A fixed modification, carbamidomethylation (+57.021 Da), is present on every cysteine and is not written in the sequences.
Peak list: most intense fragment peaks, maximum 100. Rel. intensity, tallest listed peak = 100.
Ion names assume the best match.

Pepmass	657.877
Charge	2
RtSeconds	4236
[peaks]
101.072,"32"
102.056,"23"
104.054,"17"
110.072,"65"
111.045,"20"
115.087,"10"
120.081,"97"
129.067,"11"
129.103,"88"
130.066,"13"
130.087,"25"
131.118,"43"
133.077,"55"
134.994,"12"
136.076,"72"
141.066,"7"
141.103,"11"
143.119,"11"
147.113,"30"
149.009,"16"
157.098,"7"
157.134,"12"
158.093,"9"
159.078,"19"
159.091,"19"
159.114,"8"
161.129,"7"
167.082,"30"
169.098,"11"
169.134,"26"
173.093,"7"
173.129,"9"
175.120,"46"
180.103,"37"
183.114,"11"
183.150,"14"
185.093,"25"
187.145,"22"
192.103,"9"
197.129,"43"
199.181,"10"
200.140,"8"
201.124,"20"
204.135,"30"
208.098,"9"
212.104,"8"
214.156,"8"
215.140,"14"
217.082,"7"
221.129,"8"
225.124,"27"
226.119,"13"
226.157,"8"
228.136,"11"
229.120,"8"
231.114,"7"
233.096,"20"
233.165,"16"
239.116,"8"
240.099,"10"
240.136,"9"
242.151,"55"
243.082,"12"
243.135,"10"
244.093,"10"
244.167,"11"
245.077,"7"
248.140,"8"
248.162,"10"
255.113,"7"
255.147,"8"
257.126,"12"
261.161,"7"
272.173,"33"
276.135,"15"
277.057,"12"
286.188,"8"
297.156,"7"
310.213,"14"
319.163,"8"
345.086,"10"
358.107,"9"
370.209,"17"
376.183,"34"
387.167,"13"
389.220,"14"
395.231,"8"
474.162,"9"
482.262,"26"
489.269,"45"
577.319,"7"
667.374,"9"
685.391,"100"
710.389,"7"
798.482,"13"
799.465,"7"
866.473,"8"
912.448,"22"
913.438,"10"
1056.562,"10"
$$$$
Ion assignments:
y1 147.113
y2 204.135
y3 319.163
y4 376.183
y5 489.269
y7 685.391
y8 798.482
b2 242.151
b3 370.209
y1-H2O 129.103
y1-NH3 130.087
y7-H2O 667.374
b2-NH3 225.124
b6-NH3 710.389
a2 214.156
internal IPV 310.213
internal QFI 389.220
internal PVIGD 482.262
Q immonium 101.072
F immonium 120.081
Match: IQQFIPVIGDGK
Estimated probability: 99%
Theoretical neutral mass: 1313.7343 Da; Explained intensity: 35%; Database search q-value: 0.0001; Organism: Kuenenia stuttgartiensis; Observed mass: 1313.739 Da; Residues the ladder does not order: I1-Q2, P6-V7

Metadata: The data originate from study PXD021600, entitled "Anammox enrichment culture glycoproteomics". Species listed for the study: Candidatus Kuenenia stuttgartensis and Candidatus Brocadia sapporoensis. Sample conditions: material: enrichment culture biomass. For digestion, trypsin was used. The mass spectrometer used was Q Exactive, with HCD as the fragmentation method.